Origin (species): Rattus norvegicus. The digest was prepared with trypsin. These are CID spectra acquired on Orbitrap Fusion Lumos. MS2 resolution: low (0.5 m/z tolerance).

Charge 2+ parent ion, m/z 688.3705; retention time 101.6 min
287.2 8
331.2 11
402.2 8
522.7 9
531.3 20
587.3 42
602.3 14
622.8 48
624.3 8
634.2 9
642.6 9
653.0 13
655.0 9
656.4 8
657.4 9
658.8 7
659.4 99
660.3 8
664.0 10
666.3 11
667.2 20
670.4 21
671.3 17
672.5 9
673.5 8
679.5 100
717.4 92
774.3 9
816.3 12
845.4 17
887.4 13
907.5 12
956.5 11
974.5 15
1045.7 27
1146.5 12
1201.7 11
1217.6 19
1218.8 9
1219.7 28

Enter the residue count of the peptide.
Residues: 11.

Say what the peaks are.
659.4,y6
774.3,y7
845.4,y8
1045.7,y10
331.2,b1
531.3,b3
602.3,b4
717.4,b5
816.3,b6
887.4,b7
1201.7,b10
402.2,y3 or b2
956.5,b8-H2O or y9-H2O
974.5,y9 or b8
679.5,parent-H2O++
660.3,y6 M+1

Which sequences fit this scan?
(tmt)-TAEADVASLNR (prob. 99%)